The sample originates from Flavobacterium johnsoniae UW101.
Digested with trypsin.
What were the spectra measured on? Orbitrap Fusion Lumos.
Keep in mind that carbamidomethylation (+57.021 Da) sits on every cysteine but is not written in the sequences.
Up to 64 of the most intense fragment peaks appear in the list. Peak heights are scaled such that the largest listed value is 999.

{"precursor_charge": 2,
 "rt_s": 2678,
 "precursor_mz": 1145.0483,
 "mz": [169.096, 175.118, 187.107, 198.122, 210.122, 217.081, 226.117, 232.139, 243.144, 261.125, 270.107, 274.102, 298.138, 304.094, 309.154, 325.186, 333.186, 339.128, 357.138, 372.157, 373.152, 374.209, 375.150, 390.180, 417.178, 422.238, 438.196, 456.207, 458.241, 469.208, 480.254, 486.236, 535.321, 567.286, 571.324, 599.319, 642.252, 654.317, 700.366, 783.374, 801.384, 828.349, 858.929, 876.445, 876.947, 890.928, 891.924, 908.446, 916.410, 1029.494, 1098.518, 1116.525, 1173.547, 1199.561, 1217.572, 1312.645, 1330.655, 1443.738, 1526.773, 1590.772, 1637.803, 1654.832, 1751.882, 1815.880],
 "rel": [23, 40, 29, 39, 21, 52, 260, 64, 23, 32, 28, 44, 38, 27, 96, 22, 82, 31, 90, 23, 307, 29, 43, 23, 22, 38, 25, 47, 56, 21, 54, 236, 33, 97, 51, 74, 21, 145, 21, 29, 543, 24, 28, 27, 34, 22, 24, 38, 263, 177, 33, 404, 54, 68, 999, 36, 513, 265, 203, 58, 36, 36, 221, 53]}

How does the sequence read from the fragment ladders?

Precursor m/z 1145.0483 at 2+ works out to 2288.082 Da neutral mass.

The y series is read from the C-terminus and starts from water plus a proton (19.018):
y1 175.118: +156.100 = R
y2 232.139: +57.021 = G
y3 333.186: +101.047 = T
y4 480.254: +147.068 = F
y5 567.286: +87.032 = S
y6 654.317: +87.031 = S
y7 801.384: +147.067 = F
y8 916.410: +115.026 = D
y9 1029.494: +113.084 = L/I
y10 1116.525: +87.031 = S
y11 1217.572: +101.047 = T
y12 1330.655: +113.083 = L/I
y13 1443.738: +113.083 = L/I
y14 1590.772: +147.034 = M(+15.99)
y16 1815.880: +225.108 = maybe P + Q; order not shown
MH+ minus the last y ion: 473.21 = a gap, left open

Putting the steps together: [473.21 Da][225.108 Da]M[Oxidation]LLTSLDFSSFTGR. This is not a full sequence. Each L may be isoleucine.

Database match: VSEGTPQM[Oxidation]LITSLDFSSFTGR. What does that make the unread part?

473.21 = VSEGT (calculated 473.212)
225.108 = PQ (calculated 225.111)
Calculated mass 2288.099 Da; observed 2288.082 Da.

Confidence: 99%
Peak labels: {"169.096": "b2-H2O", "175.118": "y1", "187.107": "b2", "198.122": "internal-PQ-CO", "217.081": "internal-SE", "226.117": "internal-PQ", "232.139": "y2", "261.125": "internal-M[Oxidation]L", "274.102": "internal-SEG", "298.138": "b3-H2O", "333.186": "y3", "373.152": "internal-PQM[Oxidation]", "374.209": "internal-M[Oxidation]LI", "375.150": "internal-SEGT", "456.207": "b5-H2O", "469.208": "internal-FSSF", "480.254": "y4", "486.236": "internal-PQM[Oxidation]L", "567.286": "y5", "599.319": "internal-PQM[Oxidation]LI", "654.317": "y6", "700.366": "internal-PQM[Oxidation]LIT", "783.374": "y7-H2O", "801.384": "y7", "828.349": "b8-H2O", "876.445": "y16-CH4SO^2+", "876.947": "y16-CH4SO^2+ isotope", "908.446": "y16^2+", "916.410": "y8", "1029.494": "y9", "1098.518": "y10-H2O", "1116.525": "y10", "1199.561": "y11-H2O", "1217.572": "y11", "1312.645": "y12-H2O", "1330.655": "y12", "1443.738": "y13", "1526.773": "y14-CH4SO", "1590.772": "y14", "1654.832": "y15-CH4SO", "1751.882": "y16-CH4SO", "1815.880": "y16"}